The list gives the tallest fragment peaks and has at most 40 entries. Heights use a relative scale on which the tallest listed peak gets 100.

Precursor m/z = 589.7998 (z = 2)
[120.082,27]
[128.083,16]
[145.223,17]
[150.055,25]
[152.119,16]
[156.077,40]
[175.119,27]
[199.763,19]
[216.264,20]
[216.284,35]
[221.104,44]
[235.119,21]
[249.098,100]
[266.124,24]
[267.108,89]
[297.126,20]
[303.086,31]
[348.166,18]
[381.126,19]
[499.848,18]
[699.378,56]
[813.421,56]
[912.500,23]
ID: EHVNPQVAER
Confidence in the match: 0.90
Modified residues: none
Chemical formula: C49H79N17O17
Intensity explained: 49%
Bond coverage: 4 of 9
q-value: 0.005
Protein match: Eukaryotic translation initiation factor 3 subunit G (tif35, Q4X1I3)
Protein positions: 63-72
Species: Aspergillus fumigatus
Ion assignments:
- y(1), 175.119
- b(2)-H2O, 249.098
- b(2), 267.108
- b(3)-H2O, 348.166
- y(6), 699.378
- y(7), 813.421
- y(8), 912.500

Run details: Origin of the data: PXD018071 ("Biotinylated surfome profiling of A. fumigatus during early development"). The sample was prepared from Aspergillus fumigatus CEA10. Sample conditions: strain: CEA10; extract: SDS buffer extract. Enzyme used for proteolysis: trypsin. Acquired on Q Exactive HF.